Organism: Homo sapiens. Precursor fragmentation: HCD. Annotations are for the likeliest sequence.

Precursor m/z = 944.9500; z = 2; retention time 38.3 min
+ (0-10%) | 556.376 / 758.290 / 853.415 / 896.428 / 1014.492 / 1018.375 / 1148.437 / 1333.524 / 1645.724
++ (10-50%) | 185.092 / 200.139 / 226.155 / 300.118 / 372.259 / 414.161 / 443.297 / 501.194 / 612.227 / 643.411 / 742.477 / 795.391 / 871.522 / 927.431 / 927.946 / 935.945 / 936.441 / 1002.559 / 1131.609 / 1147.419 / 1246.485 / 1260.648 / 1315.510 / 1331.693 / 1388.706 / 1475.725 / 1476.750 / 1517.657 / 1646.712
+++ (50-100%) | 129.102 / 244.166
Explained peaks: y2 244.17, y1-H2O 129.10, precursor-NH3++ 936.44, y13 1388.71, y6 643.41, y10 1131.61, y3 372.26, y11 1260.65, y9 1002.56, precursor-H2O++ 935.95, int. AK 200.14, b11 1147.42, b3 300.12, b4 414.16, b7-NH3 612.23, b5 501.19, y8 871.52, y2-H2O 226.16, y14 1475.73, y15++ 795.39, b15 1517.66, y4 443.30, y12 1331.69, y7 742.48, b12 1246.49, b2 185.09, b13-H2O 1315.51, b8 758.29, b16 1645.72, y5 556.38, b13 1333.52, b10 1018.38, y17++ 896.43
Potential peptides:
1. PSDNSGAEEMEVSLAKPK [99%]
Calculated mass: 1887.8884 Da
Backbone bonds with an ion: 16 of 17
Source protein: RAC-alpha serine/threonine-protein kinase (AKT1, P31749)
Protein positions: 125-142
Stretches of unproven order: P17-K18